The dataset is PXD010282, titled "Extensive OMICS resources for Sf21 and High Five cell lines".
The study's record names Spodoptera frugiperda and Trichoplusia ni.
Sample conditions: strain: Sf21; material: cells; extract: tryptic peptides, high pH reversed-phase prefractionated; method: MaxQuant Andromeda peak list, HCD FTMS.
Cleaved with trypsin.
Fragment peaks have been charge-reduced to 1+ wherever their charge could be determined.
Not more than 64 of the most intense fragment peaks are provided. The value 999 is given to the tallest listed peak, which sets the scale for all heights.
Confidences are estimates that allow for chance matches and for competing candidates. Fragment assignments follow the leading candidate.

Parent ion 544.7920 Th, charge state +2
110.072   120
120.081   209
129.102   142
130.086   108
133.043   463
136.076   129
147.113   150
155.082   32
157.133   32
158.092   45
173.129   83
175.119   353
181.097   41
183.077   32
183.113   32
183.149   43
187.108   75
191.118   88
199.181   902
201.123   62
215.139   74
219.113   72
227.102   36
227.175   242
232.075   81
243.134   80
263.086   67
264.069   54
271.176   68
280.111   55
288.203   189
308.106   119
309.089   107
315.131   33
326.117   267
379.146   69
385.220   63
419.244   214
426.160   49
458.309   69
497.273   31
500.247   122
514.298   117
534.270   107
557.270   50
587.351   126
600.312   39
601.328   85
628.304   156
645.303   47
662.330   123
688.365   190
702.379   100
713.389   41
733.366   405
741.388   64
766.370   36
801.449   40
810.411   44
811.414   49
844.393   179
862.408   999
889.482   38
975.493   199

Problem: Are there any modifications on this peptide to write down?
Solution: Affirmative: carbamidomethylation on C3.

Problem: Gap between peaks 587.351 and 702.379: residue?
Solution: The gap amounts to 115.028; the matching residue is aspartate (D) at residue mass 115.027.

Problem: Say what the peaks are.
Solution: 175.119 = y(1) +R | 288.203 = y(2) +I | 458.309 = y(4) +GL | 587.351 = y(5) +E | 702.379 = y(6) +D | 862.408 = y(7) +C(cam) | 975.493 = y(8) +L | 227.175 = b(2) +LL | 158.092 = y(1)-17 | 271.176 = y(2)-17 | 844.393 = y(7)-18 | 199.181 = a(2) | 133.043 = Imm-C(cam)

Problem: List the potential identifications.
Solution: LLC(cam)DEGLIR
Confidence in the match: almost certain

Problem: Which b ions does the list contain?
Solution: b2.

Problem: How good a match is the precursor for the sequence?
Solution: The deviation from the calculated m/z of 544.7921 is -0.1 ppm.